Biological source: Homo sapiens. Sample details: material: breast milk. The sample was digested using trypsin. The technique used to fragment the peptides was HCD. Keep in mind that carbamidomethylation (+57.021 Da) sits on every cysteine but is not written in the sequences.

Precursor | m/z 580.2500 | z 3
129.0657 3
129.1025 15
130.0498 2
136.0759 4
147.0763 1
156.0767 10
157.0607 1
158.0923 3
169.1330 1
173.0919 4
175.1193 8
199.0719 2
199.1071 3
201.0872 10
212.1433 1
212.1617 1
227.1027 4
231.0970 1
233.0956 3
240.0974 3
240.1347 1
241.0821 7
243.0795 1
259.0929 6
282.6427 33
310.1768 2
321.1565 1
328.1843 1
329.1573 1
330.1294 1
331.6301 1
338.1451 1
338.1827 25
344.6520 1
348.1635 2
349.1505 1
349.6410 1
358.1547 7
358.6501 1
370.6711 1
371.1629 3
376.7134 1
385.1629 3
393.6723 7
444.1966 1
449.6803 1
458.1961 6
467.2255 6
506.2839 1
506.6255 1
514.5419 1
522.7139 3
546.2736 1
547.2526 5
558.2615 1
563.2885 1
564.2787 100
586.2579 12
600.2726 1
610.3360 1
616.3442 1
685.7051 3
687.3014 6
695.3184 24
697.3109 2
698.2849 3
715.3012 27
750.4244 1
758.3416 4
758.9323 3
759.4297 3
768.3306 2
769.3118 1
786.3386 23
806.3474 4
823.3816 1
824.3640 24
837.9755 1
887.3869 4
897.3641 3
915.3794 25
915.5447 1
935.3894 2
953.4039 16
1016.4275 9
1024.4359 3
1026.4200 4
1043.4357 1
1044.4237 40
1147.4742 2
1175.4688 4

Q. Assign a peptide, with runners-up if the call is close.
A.
- DGREQEAEQ[+0.9840]MPEYR (confidence 99%)

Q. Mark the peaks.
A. y1 +R = 175.1193, y2 +Y = 338.1827, y3 +E = 467.2255, y4 +P = 564.2787, y4++ = 282.6427, y5 +M = 695.3184, y5++ = 348.1635, y6 +Q[+0.9840] = 824.3640, y7 +E = 953.4039, y8 +A = 1024.4359, b3 +DGR = 329.1573, b4 +E = 458.1961, b5 +Q = 586.2579, b6 +E = 715.3012, b6++ = 358.1547, b7 +A = 786.3386, b7++ = 393.6723, b8 +E = 915.3794, b9 +Q[+0.9840] = 1044.4237, b9++ = 522.7139, b10 +M = 1175.4688, y1-NH3 = 158.0923, y2-NH3 = 321.1565, y4-NH3 = 547.2526, y6-H2O = 806.3474, y7-H2O = 935.3894, b3-H2O++ = 156.0767, b6-H2O++ = 349.1505, b6-NH3++ = 349.6410, b7-H2O = 768.3306, b7-NH3 = 769.3118, b7-NH3++ = 385.1629, b8-H2O = 897.3641, b8-NH3++ = 449.6803, b9-H2O = 1026.4200, a5 = 558.2615, a6 = 687.3014, a7 = 758.3416, a8 = 887.3869, a9 = 1016.4275, a10 = 1147.4742, internal-EA-CO = 173.0919, internal-PE-CO = 199.1071, internal-EA = 201.0872, internal-PE = 227.1027, internal-EQ[+0.9840]-CO = 231.0970, internal-EQ[+0.9840]-H2O = 241.0821, internal-EQ[+0.9840] = 259.0929, internal-EAE = 330.1294, imm. Y = 136.0759

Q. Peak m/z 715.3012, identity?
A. The identity of the m/z 715.3012 peak is b6: the first 6 residues (DGREQE), charge 1+.

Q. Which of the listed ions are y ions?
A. y1, y2, y3, y4, y5, y6, y7 and y8.

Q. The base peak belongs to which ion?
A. It is y4 at m/z 564.2787: the last 4 residues (PEYR), charge 1+.

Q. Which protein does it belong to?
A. Butyrophilin subfamily 1 member A1 (BTN1A1, Q13410), residues 79 to 92.